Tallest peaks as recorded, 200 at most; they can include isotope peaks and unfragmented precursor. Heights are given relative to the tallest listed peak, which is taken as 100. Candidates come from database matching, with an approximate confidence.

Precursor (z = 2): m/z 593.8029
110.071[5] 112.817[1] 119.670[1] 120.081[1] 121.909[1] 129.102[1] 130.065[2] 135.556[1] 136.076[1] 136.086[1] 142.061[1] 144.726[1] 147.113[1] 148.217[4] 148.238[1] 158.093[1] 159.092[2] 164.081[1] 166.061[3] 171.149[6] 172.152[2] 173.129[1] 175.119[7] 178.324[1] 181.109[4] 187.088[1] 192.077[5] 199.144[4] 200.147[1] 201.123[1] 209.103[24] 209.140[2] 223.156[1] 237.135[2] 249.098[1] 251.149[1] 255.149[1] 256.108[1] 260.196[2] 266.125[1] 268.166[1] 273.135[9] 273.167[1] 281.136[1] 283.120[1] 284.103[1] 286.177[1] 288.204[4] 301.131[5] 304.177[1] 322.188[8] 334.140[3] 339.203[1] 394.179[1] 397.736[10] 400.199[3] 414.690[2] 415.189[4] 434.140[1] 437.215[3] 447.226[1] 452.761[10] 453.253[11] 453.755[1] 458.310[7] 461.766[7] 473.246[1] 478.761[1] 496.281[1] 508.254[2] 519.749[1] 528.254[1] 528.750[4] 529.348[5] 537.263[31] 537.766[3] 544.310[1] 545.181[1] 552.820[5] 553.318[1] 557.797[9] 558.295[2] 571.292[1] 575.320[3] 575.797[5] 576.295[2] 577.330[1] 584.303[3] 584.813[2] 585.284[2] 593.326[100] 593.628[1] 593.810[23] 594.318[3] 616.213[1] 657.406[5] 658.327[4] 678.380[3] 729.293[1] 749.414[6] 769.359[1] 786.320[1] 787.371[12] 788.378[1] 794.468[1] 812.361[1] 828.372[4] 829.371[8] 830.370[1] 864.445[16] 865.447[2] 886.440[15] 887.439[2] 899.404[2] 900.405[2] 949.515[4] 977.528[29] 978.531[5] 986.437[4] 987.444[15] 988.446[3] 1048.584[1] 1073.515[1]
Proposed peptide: IC(+47.98)QHQAGLIR 90%
PTMs: trioxidation on C2; Theoretical neutral mass: 1185.5924 Da; Mass error: -1.0 ppm; Cleavages seen: 9 of 9; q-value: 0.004; Protein: FGENESH: predicted gene_6.216 protein (FGENESH: predicted gene_6.216, A0A061B553); Protein positions: 23-32; Taxon: Rhodotorula toruloides; Residues the ladder does not order: none
Marked peaks: 175.119: y1; 288.204: y2; 458.310: y4; 529.348: y5; 657.406: y6; 794.468: y7; 397.736: y7^2; 461.766: y8^2; 1073.515: y9; 537.263: y9^2; 729.293: b6; 786.320: b7; 899.404: b8; 158.093: y1-NH3; 453.253: y8-NH3^2; 528.750: y9-NH3^2; 585.284: p-NH3^2; 593.810: p^2; 545.181: internal C(+47.98)QHQ; 110.071: imm. H; 453.755: y8-NH3^2 iso1; 537.766: y9^2 iso1; 900.405: b8 iso1

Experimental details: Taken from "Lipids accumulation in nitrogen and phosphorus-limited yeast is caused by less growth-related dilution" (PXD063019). Organisms in this study: Yarrowia lipolytica and Rhodotorula toruloides. Recorded for this sample: strain: IFO0880; material: cells; method: label-free data-dependent acquisition, Orbitrap Fusion Lumos. Enzymatic digestion was performed using trypsin. Fragmented by HCD.